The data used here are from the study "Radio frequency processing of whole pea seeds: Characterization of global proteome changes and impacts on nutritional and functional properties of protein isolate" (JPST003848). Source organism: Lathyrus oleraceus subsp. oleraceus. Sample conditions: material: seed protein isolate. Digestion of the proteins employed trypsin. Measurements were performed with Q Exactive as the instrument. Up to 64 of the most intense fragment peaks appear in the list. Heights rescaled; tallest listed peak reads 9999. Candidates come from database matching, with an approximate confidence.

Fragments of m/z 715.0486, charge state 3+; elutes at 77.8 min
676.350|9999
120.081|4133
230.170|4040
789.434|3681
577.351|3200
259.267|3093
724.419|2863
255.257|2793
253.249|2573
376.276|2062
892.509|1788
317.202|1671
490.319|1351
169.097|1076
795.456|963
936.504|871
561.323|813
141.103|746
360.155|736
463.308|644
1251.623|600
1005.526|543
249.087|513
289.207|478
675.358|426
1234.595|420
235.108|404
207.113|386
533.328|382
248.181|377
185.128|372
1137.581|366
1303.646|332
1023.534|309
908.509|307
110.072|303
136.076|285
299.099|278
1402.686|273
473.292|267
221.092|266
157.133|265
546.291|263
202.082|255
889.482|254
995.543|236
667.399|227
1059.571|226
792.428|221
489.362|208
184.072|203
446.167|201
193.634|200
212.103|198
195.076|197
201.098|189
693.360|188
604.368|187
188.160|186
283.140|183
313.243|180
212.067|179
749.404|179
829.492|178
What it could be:
1. [TMT6plex]-SPFN[Deamidated]IFSNNPAFSNK[TMT6plex] (confidence 99%)
Explained intensity: 74%; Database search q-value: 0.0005; Species: Pisum sativum; Residues the ladder does not order: P2-F3
Marked peaks:
676.350|9999 b(4)
120.081|4133 immonium F
230.170|4040 cleaved tag
789.434|3681 b(5)
577.351|3200 y(3)
259.267|3093 unknown
724.419|2863 y(4)
255.257|2793 unknown
253.249|2573 unknown
376.276|2062 y(1)
892.509|1788 y(6)
317.202|1671 b(1)
490.319|1351 y(2)
169.097|1076 int(PA)
795.456|963 y(5)
936.504|871 b(6)
561.323|813 b(3)
141.103|746 int(PA-CO)
360.155|736 int(PFN[Deamidated])
463.308|644 unknown
1251.623|600 b(9)
1005.526|543 b(7)-H2O
249.087|513 unknown
289.207|478 a(1)
675.358|426 unknown
1234.595|420 b(9)-NH3
235.108|404 int(FS)
207.113|386 int(FS-CO)
533.328|382 a(3)
248.181|377 unknown
185.128|372 unknown
1137.581|366 b(8)
1303.646|332 unknown
1023.534|309 b(7)
908.509|307 a(6)
110.072|303 unknown
136.076|285 unknown
299.099|278 unknown
1402.686|273 b(11)-NH3
473.292|267 y(2)-NH3
221.092|266 unknown
157.133|265 unknown
546.291|263 unknown
202.082|255 int(SN)
889.482|254 unknown
995.543|236 a(7)
667.399|227 unknown
1059.571|226 unknown
792.428|221 unknown
489.362|208 unknown
184.072|203 int(SN-H2O)
446.167|201 unknown
193.634|200 unknown
212.103|198 int(NP)
195.076|197 unknown
201.098|189 unknown
693.360|188 unknown
604.368|187 unknown
188.160|186 unknown
283.140|183 int(NPA)
313.243|180 unknown
212.067|179 unknown
749.404|179 unknown
829.492|178 unknown